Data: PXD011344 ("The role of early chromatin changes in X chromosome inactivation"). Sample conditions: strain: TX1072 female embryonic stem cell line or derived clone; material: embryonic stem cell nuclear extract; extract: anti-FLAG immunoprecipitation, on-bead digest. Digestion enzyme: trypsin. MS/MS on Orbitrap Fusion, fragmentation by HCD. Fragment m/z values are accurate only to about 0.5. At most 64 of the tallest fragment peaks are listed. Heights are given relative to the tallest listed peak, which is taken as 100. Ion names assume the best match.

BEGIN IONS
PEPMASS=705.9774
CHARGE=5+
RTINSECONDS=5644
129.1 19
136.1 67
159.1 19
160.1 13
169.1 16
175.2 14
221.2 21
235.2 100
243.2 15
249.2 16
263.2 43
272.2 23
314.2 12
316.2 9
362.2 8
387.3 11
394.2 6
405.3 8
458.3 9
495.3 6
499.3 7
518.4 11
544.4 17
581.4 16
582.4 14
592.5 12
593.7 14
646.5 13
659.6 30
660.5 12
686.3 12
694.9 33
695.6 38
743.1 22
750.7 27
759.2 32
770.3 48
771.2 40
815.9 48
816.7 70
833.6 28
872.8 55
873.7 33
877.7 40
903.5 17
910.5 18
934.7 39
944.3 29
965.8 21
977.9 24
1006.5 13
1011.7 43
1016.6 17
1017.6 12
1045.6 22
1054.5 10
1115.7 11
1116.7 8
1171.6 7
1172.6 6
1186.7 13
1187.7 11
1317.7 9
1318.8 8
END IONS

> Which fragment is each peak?
405.3: y3 +EEK
518.4: y4 +I
646.5: y5 +K
903.5: y7 +KE
1016.6: y8 +I
1115.7: y9 +V
1186.7: y10 +A
1317.7: y11 +M
659.6: y11²⁺
759.2: y13²⁺ +QA
815.9: y14²⁺ +N
965.8: y17²⁺ +SVL
910.5: y24³⁺
977.9: y26³⁺ +TT
263.2: b2 +YV
394.2: b3 +M
495.3: b4 +T
129.1: y1-H2O
387.3: y3-H2O
833.6: b15-H2O²⁺
235.2: a2
694.9: y12²⁺ or y19-H2O³⁺
872.8: y15²⁺ or y23³⁺
136.1: imm(Y)
1017.6: y8 13C
1116.7: y9 13C
1187.7: y10 13C
1318.8: y11 13C

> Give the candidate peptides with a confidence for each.
YVMTTTTLERTEGLSVLNQAMAVIKEKIEEK
Match probability: 99%

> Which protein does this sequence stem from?
Eukaryotic translation initiation factor 2 subunit 1 (Eif2s1, Q6ZWX6), residues 235 to 265.

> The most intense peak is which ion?
Peak m/z 235.2 -> a2: the first 2 residues (YV), charge 1+, minus CO.

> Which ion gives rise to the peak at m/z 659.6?
The peak at m/z 659.6 is assigned to y11²⁺, which represents the last 11 residues (MAVIKEKIEEK), charge 2+.

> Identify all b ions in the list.
b2, b3 and b4.